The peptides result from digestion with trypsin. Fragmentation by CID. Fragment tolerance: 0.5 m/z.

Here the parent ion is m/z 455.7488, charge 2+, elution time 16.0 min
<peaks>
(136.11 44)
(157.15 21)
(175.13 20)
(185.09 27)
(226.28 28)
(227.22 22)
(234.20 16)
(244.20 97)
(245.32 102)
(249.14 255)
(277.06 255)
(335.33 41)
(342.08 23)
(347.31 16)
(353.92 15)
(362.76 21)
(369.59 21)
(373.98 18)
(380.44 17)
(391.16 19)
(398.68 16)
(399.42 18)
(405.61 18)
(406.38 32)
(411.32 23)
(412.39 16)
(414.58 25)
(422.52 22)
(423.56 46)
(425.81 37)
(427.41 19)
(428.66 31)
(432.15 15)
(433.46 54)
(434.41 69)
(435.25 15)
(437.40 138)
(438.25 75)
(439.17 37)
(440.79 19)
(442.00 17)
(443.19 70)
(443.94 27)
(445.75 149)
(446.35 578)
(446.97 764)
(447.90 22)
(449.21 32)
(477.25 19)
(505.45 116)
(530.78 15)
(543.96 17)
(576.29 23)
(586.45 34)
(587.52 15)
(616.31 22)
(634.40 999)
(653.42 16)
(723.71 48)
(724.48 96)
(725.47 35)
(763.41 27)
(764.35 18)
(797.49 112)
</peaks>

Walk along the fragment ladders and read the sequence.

Neutral precursor mass: 909.483 Da, from m/z 455.7488 at charge 2+.

y series, C-terminal residue first, counted from water plus a proton (19.018):
y(n) 335.33: +316.31 = residues not identified by this step
y(n) 434.41: +99.08 = V
y(n) 505.45: +71.04 = A
y(n) 634.40: +128.95 = E
y(n) 797.49: +163.09 = Y
The gap from the last y ion to the whole peptide (MH+) is 113.00, which corresponds to L/I

b series | from N-terminus | start H+ (1.007):
b2 277.06: +276.05 = a gap that may be E + F, or E + M(+15.99), or L/I + Y (this step gives no order)
b3 406.38: +129.32 = E
b5 576.29: +169.91 = a gap that may be A + V, or G + L/I (this step gives no order)
Gap from the last b ion to MH+ - H2O: 316.19 = residues not identified by this step

Partial sequence: LYEAV[gap 316.31]. Each L may be isoleucine.

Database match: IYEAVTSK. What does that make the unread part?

TSK accounts for the 316.31 gap (calc. 316.175).
The peptide's calculated mass is 909.481 Da.

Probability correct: 99%
Fragment ions:
Imm-Y: 136.11
y5-H2O++: 244.20
a2: 249.14
b2: 277.06
y3: 335.33
b3: 406.38
y4: 434.41
y4 iso1: 435.25
precursor-H2O++: 446.97
y5: 505.45
b5: 576.29
y6: 634.40
y7: 797.49